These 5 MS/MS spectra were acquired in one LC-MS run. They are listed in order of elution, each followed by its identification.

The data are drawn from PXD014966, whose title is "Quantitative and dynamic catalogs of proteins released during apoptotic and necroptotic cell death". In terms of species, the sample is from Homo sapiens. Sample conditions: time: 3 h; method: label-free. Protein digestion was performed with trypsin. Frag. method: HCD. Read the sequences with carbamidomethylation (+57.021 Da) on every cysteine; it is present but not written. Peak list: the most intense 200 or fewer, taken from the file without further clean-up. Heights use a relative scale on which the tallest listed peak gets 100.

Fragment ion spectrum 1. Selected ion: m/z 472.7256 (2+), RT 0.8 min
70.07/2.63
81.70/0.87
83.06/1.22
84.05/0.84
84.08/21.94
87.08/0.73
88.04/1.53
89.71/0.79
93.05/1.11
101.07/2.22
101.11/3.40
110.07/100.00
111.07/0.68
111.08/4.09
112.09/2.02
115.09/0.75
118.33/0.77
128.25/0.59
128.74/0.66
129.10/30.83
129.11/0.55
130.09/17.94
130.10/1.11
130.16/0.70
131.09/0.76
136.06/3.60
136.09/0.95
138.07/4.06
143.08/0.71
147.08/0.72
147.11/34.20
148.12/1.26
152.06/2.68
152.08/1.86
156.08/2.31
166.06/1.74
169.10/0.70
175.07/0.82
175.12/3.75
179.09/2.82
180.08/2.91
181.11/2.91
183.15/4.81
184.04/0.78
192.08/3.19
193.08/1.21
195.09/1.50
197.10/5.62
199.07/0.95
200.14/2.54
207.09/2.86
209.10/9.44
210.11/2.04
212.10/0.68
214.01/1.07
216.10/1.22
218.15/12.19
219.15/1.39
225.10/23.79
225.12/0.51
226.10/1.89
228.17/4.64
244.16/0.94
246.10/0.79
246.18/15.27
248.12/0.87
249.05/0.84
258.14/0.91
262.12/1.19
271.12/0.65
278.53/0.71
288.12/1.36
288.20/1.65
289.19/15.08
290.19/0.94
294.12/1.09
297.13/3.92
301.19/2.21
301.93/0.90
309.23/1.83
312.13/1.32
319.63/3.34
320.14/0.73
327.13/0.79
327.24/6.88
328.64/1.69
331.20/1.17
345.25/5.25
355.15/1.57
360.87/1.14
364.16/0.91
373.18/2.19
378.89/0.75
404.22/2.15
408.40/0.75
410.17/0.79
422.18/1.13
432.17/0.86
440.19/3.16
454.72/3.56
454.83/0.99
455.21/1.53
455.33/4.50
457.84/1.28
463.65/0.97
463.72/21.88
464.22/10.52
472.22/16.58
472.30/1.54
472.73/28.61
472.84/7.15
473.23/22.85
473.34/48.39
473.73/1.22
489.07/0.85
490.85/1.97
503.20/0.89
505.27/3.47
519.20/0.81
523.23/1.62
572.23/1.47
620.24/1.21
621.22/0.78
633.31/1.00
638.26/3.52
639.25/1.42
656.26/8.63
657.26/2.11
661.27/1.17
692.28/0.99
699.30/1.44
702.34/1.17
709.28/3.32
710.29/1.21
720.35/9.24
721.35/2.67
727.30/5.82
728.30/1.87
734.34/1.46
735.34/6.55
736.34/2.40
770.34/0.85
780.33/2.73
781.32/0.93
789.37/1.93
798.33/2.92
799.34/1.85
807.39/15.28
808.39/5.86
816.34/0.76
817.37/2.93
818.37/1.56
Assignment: HSSQTDAAK
P(correct): 0.99
Mods: none
Formula: C37H61N13O16
Error: +0.8 ppm
Share of listed intensity explained: 63%
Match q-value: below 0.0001
Taxon: Homo sapiens
Observed mass: 943.437 Da
Residues whose order the peaks leave open: none
Annotated peaks: immonium Q-NH3 at 84.05 | immonium K-NH3 at 84.08 | immonium D at 88.04 | immonium Q at 101.07 | immonium K at 101.11 | immonium H at 110.07 | immonium H 13C at 111.08 | internal AA-CO at 115.09 | y1-H2O at 129.10 | y1-NH3 at 130.09 | y1-H2O 13C at 130.10 | y1-NH3 13C at 131.09 | internal AA at 143.08 | internal SS-CO at 147.08 | y1 at 147.11 | y1 13C at 148.12 | internal SS at 175.07 | a2 at 197.10 | y2-H2O at 200.14 | b2-H2O at 207.09 | internal SQ at 216.10 | y2 at 218.15 | y2 13C at 219.15 | b2 at 225.10 | b2 13C at 226.10 | b5-H2O++ at 262.12 | b5++ at 271.12 | internal TDA at 288.12 | y3 at 289.19 | y3 13C at 290.19 | b3-H2O at 294.12 | b3 at 312.13 | b6-H2O++ at 319.63 | b6-H2O++ 13C at 320.14 | b6++ at 328.64 | b7-H2O++ at 355.15 | b7++ at 364.16 | y4 at 404.22 | b4-H2O at 422.18 | internal SQTD at 432.17 | b4 at 440.19 | parent-H2O++ at 463.72 | parent-H2O++ 13C at 464.22 | parent++ at 472.73 | y5 at 505.27 | b5-H2O at 523.23 | b6-H2O at 638.26 | b6-H2O 13C at 639.25 | b6 at 656.26 | b6 13C at 657.26 | a7 at 699.30 | y7-H2O at 702.34 | b7-H2O at 709.28 | b7-H2O 13C at 710.29 | y7 at 720.35 | y7 13C at 721.35 | b7 at 727.30 | b7 13C at 728.30 | b8-H2O at 780.33 | b8-H2O 13C at 781.32 | y8-H2O at 789.37 | b8 at 798.33 | b8 13C at 799.34 | y8 at 807.39 | y8 13C at 808.39

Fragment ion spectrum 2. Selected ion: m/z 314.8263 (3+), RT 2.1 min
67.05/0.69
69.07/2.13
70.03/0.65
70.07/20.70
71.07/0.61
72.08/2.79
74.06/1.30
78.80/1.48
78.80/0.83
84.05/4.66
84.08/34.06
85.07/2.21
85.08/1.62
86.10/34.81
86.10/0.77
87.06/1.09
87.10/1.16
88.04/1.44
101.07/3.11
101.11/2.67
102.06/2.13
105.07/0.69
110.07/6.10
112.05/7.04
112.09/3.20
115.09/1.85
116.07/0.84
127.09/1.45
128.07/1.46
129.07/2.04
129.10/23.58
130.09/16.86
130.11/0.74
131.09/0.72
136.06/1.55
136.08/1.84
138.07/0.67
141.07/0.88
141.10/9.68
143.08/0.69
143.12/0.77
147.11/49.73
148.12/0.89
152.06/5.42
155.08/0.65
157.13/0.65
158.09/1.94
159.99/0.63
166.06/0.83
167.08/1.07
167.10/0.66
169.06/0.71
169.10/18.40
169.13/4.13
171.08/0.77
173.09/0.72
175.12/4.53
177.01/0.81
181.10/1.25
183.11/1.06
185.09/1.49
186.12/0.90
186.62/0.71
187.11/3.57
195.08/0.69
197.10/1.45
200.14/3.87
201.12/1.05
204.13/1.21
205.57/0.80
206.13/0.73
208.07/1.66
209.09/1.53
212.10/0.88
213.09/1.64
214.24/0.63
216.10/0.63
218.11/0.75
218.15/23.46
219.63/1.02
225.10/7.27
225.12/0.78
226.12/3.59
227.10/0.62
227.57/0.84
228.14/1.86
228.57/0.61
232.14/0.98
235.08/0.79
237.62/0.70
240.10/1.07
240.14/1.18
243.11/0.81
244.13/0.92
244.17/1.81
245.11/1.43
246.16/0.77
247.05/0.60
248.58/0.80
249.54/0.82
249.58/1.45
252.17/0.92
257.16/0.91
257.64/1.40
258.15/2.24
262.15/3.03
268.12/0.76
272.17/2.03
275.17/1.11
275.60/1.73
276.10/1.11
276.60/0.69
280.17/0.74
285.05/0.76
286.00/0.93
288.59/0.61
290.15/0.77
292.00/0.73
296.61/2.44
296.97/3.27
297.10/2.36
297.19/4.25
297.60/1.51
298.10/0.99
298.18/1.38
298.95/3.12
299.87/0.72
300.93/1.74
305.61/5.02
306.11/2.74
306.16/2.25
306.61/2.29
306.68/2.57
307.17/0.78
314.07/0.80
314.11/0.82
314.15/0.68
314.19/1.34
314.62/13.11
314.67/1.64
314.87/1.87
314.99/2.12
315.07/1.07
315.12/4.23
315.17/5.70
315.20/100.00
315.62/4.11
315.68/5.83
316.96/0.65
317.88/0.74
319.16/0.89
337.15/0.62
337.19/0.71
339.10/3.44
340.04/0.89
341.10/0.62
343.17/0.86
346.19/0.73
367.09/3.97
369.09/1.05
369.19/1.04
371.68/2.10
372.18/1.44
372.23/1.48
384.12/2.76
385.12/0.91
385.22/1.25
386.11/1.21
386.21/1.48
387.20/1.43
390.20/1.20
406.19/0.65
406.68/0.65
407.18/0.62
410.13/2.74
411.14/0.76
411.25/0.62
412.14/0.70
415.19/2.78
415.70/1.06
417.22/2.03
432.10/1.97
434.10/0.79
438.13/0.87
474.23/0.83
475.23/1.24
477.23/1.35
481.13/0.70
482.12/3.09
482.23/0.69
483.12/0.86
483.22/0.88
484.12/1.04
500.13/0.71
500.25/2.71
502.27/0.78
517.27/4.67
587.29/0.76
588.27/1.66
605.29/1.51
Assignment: ISHQSQDK
P(correct): 0.99
Mods: none
Formula: C38H63N13O15
Error: +0.4 ppm
Share of listed intensity explained: 31%
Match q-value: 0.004
Taxon: Homo sapiens
Observed mass: 941.457 Da
Residues whose order the peaks leave open: Q6-D7
Annotated peaks: y1++ at 74.06 | immonium Q-NH3 at 84.05 | immonium K-NH3 at 84.08 | immonium K-NH3 13C at 85.08 | immonium L/I at 86.10 | immonium L/I 13C at 87.10 | immonium D at 88.04 | immonium Q at 101.07 | immonium K at 101.11 | immonium H at 110.07 | y1-H2O at 129.10 | y1-NH3 at 130.09 | y1-H2O 13C at 130.11 | y1-NH3 13C at 131.09 | y1 at 147.11 | y1 13C at 148.12 | b2-H2O at 183.11 | b2 at 201.12 | y2-H2O at 244.13 | y2-NH3 at 245.11 | y6++ at 371.68 | y6++ 13C at 372.18 | y3 at 390.20 | y7-H2O++ at 406.19 | y7-NH3++ at 406.68 | y7-NH3++ 13C at 407.18 | y7++ at 415.19 | y7++ 13C at 415.70 | y4 at 477.23 | y5-H2O at 587.29 | y5-NH3 at 588.27 | y5 at 605.29

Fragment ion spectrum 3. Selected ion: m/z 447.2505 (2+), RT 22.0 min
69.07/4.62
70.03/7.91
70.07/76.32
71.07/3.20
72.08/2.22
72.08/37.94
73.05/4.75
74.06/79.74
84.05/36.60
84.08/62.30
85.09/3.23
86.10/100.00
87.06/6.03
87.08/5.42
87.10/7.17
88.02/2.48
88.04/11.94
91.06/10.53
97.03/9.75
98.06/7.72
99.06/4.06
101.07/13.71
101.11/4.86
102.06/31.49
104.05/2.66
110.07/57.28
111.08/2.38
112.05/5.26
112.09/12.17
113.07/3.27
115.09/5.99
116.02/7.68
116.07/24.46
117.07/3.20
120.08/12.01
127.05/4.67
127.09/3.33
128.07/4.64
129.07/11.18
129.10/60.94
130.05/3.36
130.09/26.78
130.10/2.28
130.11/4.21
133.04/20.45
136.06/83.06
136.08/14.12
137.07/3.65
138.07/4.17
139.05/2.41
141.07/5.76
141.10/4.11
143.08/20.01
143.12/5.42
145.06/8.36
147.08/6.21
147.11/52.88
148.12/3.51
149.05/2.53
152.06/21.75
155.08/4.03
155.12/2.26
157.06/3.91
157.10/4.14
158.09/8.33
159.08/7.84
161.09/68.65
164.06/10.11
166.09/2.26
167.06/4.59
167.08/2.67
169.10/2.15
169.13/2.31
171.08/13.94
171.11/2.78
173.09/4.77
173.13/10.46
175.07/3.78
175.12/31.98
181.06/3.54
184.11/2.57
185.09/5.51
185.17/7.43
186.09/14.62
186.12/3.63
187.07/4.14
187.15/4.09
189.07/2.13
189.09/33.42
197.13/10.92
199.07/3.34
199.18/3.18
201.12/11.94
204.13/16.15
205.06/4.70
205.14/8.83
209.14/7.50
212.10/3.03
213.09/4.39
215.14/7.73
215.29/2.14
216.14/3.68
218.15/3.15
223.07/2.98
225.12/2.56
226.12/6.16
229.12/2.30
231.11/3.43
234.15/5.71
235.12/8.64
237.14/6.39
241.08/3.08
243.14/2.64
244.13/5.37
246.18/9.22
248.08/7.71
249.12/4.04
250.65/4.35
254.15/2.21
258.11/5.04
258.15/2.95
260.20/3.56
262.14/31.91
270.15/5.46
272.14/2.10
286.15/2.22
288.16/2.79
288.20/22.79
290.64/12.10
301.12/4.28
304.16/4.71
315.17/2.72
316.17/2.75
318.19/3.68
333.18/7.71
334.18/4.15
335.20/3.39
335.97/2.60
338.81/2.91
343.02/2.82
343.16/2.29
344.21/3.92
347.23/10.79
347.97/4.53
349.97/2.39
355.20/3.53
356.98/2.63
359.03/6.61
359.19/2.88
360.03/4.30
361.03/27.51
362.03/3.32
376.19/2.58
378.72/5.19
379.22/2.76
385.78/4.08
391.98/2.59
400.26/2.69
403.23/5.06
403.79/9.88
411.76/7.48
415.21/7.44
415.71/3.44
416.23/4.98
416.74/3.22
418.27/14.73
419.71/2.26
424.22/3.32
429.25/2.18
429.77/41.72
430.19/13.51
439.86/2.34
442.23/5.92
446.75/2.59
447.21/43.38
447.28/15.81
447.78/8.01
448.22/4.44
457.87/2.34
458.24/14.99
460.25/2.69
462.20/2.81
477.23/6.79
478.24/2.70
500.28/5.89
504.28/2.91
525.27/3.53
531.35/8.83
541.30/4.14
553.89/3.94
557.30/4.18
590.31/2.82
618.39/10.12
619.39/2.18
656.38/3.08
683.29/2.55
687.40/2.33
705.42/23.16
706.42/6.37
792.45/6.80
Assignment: TSSSLATVK
P(correct): 0.99
Mods: none
Formula: C37H68N10O15
Error: -0.1 ppm
Share of listed intensity explained: 33%
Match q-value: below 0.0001
Observed mass: 892.486 Da
Residues whose order the peaks leave open: none
Annotated peaks: immonium V at 72.08 | a1 at 74.06 | immonium K-NH3 at 84.08 | immonium K-NH3 13C at 85.09 | immonium L/I at 86.10 | immonium L/I 13C at 87.10 | immonium K at 101.11 | y1-H2O at 129.10 | y1-NH3 at 130.09 | y1 at 147.11 | y1 13C at 148.12 | a2 at 161.09 | b2-H2O at 171.08 | b2 at 189.09 | y4-NH3++ at 201.12 | y2 at 246.18 | b3-H2O at 258.11 | internal SSL-H2O at 270.15 | internal SSL at 288.16 | y7-H2O++ at 344.21 | y3 at 347.23 | internal SSLA at 359.19 | y4-H2O at 400.26 | y4 at 418.27 | y5 at 531.35 | y7-H2O at 687.40 | y7 at 705.42 | y7 13C at 706.42 | y8 at 792.45

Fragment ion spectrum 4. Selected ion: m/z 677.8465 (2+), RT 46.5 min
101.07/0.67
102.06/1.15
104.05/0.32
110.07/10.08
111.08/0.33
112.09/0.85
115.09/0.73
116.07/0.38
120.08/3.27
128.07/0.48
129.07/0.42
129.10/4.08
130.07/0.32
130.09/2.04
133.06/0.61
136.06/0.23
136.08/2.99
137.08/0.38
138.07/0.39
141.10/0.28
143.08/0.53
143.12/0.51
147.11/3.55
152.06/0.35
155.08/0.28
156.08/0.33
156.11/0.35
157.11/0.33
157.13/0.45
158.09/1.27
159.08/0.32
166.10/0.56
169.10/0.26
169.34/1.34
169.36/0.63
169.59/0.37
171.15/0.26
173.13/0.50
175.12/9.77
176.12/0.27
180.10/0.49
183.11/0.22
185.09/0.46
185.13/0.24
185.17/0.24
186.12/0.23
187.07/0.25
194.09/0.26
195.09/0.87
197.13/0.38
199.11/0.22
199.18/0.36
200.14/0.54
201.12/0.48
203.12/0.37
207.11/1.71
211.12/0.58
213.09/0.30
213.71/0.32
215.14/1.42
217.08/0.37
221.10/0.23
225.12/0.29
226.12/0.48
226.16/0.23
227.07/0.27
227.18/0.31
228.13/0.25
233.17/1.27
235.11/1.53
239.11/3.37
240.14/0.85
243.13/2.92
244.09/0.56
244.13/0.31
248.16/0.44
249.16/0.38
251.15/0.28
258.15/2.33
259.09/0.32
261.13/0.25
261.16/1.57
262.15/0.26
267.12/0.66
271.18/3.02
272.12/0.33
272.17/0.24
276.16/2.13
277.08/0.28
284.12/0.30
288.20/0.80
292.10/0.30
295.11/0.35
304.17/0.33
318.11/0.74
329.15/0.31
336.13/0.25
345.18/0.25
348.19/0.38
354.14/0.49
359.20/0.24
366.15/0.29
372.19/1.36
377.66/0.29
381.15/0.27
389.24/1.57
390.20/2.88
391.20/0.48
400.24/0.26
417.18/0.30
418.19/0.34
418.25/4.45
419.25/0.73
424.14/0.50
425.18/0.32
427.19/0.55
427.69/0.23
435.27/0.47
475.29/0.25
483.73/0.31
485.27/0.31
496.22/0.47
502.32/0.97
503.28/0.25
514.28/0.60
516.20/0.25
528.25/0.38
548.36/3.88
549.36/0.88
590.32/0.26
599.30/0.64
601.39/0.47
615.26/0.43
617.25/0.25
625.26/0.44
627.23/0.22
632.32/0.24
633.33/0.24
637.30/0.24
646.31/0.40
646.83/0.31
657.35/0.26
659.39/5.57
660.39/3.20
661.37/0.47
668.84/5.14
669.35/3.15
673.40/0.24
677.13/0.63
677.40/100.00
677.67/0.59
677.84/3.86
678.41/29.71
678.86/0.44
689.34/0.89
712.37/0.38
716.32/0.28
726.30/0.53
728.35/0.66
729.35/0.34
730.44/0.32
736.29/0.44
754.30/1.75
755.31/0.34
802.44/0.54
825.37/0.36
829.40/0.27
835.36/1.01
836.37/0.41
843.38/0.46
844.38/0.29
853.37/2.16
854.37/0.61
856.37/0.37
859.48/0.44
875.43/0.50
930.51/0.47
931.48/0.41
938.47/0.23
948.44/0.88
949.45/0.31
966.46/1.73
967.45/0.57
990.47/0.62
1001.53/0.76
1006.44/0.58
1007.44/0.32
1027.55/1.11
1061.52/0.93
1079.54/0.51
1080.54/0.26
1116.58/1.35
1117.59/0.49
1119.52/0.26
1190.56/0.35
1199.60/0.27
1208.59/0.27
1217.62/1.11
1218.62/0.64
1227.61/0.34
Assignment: HTDAAEEVLLEK
P(correct): 0.99
Mods: none
Formula: C58H95N15O22
Error: +0.6 ppm
Share of listed intensity explained: 20%
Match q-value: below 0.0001
Taxon: Homo sapiens
Observed mass: 1353.678 Da
Residues whose order the peaks leave open: none
Annotated peaks: immonium E at 102.06 | immonium H at 110.07 | immonium H 13C at 111.08 | y1-H2O at 129.10 | y1-NH3 at 130.09 | y1 at 147.11 | a2 at 211.12 | b2-H2O at 221.10 | b2 at 239.11 | y2-H2O at 258.15 | internal AAE at 272.12 | y2 at 276.16 | b3-H2O at 336.13 | b3 at 354.14 | b7++ at 377.66 | y3 at 389.24 | b8-H2O++ at 418.19 | b4 at 425.18 | b8++ at 427.19 | b8++ 13C at 427.69 | b9++ at 483.73 | b5 at 496.22 | y4 at 502.32 | y5 at 601.39 | b6 at 625.26 | parent-H2O++ at 668.84 | parent-H2O++ 13C at 669.35 | y6 at 730.44 | b7-H2O at 736.29 | b7 at 754.30 | a8 at 825.37 | b8-H2O at 835.36 | b8-H2O 13C at 836.37 | b8 at 853.37 | b8 13C at 854.37 | y7 at 859.48 | y8 at 930.51 | b9-H2O at 948.44 | b9-H2O 13C at 949.45 | b9 at 966.46 | b9 13C at 967.45 | b10 at 1079.54 | b10 13C at 1080.54 | y10 at 1116.58 | y10 13C at 1117.59 | b11-H2O at 1190.56 | b11 at 1208.59 | y11 at 1217.62

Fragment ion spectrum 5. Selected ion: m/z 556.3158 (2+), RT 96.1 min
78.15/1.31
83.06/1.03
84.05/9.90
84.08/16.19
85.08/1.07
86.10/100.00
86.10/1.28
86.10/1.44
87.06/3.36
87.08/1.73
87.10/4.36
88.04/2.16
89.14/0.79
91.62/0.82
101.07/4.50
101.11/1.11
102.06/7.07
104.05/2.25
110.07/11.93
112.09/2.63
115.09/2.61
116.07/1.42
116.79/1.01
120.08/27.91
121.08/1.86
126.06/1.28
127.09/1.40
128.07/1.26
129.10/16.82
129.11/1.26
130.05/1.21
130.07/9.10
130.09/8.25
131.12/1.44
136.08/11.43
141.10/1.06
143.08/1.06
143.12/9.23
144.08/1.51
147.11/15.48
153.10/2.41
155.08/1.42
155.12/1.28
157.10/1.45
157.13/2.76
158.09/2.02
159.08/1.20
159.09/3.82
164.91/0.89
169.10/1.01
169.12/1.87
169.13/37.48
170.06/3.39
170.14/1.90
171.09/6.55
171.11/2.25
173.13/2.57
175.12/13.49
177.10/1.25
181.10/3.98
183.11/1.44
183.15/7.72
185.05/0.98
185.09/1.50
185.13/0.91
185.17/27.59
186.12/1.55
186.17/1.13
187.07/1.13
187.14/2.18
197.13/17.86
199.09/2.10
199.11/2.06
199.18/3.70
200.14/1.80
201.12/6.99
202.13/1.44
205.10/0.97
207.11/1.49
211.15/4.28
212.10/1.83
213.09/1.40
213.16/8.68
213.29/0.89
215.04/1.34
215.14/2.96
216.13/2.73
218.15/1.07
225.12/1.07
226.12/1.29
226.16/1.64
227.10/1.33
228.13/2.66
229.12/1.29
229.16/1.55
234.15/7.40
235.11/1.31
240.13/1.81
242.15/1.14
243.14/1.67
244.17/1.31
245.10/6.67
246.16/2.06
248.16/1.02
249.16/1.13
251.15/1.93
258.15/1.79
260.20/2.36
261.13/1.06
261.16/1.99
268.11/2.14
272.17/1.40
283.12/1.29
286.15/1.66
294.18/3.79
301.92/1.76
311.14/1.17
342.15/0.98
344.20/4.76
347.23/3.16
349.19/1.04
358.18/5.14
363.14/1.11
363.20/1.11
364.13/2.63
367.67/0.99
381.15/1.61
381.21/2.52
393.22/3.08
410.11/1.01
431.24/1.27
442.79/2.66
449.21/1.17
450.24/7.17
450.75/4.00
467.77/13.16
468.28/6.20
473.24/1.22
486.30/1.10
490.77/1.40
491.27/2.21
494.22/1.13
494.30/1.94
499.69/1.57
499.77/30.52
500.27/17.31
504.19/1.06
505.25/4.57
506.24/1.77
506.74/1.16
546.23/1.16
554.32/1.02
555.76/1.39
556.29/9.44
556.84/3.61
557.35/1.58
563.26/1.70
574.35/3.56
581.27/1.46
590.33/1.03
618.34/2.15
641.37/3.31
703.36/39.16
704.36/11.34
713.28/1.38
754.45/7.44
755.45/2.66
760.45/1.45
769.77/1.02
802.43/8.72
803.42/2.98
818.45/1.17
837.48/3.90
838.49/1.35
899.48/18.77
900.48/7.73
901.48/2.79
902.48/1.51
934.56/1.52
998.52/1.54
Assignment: IPM(ox)LFLFSK
P(correct): 0.99
Mods: oxidation on M3
Formula: C55H86N10O12S
Error: +2.1 ppm
Share of listed intensity explained: 39%
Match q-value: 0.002
Taxon: Homo sapiens
Observed mass: 1110.617 Da
Residues whose order the peaks leave open: none
Annotated peaks: immonium K-NH3 at 84.08 | immonium K-NH3 13C at 85.08 | immonium L/I at 86.10 | immonium K at 101.11 | immonium M at 104.05 | immonium F at 120.08 | immonium F 13C at 121.08 | y1-H2O at 129.10 | y1-NH3 at 130.09 | y1 at 147.11 | a2 at 183.15 | b2 at 211.15 | y2-H2O at 216.13 | y2 at 234.15 | b3-CH4SO at 294.18 | b3 at 358.18 | y3-H2O at 363.20 | y3 at 381.21 | y8-CH4SO++ at 467.77 | y8-CH4SO++ 13C at 468.28 | y8-H2O++ at 490.77 | y8-NH3++ at 491.27 | y4 at 494.30 | y8++ at 499.77 | y8++ 13C at 500.27 | internal PM(ox)LF at 505.25 | b5 at 618.34 | y5 at 641.37 | y6 at 754.45 | y7-CH4SO at 837.48 | y7-CH4SO 13C at 838.49 | y8 at 998.52